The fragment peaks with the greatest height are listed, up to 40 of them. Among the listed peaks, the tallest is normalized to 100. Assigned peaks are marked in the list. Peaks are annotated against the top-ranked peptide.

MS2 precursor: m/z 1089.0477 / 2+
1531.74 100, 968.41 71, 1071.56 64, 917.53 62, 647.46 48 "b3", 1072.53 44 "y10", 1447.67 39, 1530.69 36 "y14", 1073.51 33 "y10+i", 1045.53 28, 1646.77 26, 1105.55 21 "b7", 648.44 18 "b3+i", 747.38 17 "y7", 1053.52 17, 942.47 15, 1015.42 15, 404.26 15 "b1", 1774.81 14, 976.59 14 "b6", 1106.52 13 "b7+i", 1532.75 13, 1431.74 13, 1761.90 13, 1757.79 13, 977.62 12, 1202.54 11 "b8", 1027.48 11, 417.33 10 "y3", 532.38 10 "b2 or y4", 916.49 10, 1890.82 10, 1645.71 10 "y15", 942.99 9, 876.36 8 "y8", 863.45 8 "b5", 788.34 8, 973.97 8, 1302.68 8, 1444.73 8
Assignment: (+304.21)-VQDSELEPVEGSADELR
Probability correct: 99%
Lower-ranked matches: none close
Chemical formula: C85[13C]7H150N22[15N]2O36
Matched intensity: 35%
Cleavages seen: 10 of 16
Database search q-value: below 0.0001
Protein match: Cys-tRNA(Pro) deacylase YbaK (KY5_7030, A0A291QKF2)
Location: 259-275
Organism: Streptomyces formicae
Neutral mass: 2176.081 Da

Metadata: The biological material was derived from Streptomyces formicae. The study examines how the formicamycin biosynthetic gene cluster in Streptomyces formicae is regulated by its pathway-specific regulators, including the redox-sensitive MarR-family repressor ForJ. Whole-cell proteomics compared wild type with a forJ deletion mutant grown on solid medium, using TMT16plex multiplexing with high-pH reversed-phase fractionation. Recorded for this sample: material: whole-cell biomass; medium: SFM agar; time: 5 days growth. The sample was digested using trypsin. Acquisition: CID on Orbitrap Eclipse. Fragments were measured at unit resolution, so match them within 0.5 m/z.